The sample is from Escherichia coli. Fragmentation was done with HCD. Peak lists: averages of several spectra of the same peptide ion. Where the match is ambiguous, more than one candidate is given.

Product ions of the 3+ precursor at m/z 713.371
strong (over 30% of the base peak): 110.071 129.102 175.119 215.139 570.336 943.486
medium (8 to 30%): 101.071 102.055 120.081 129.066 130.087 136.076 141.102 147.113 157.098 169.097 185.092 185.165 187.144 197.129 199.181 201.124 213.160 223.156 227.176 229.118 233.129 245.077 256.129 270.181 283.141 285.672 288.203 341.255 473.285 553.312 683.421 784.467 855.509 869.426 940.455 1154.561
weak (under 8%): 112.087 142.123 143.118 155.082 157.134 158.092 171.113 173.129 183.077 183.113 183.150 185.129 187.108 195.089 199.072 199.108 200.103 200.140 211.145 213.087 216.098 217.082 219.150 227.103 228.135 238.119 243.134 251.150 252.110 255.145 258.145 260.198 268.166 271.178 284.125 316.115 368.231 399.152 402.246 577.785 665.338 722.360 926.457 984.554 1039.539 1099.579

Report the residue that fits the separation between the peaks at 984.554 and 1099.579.
A difference of 115.025 is observed; it matches aspartate (D), residue mass 115.027.

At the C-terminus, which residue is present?
The residue is arginine (R).

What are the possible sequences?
{"ITAQNHGFAVDEATLPANLR": "99%"}

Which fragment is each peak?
{"y5": 570.34, "b2": 215.14, "y1": 175.12, "H immonium": 110.07, "F immonium": 120.08, "y7": 784.47, "a2": 187.14, "b9": 940.46, "y6": 683.42, "E immonium": 102.06, "b2-H2O": 197.13, "y5++": 285.67, "internal DE": 245.08, "internal PAN": 283.14, "y2": 288.20, "y5-NH3": 553.31, "Q immonium": 101.07, "internal PA": 169.10, "y8": 855.51, "y4": 473.29, "b8": 869.43, "b11": 1154.56, "internal PA-CO": 141.10, "y10": 1099.58, "internal NL": 228.14, "internal AV-CO": 143.12, "internal DE-CO": 217.08, "internal AV": 171.11, "b10": 1039.54, "internal LP-CO": 183.15, "y2-NH3": 271.18, "internal HG": 195.09, "internal NH": 252.11, "y9": 984.55, "y1-NH3": 158.09, "internal NL-CO": 200.14, "b6": 665.34, "internal LP": 211.15, "b7": 722.36, "R-NH3 immonium": 112.09, "b3-H2O": 268.17, "internal AQ": 200.10, "y3": 402.25, "b11++": 577.79, "internal DEA": 316.12}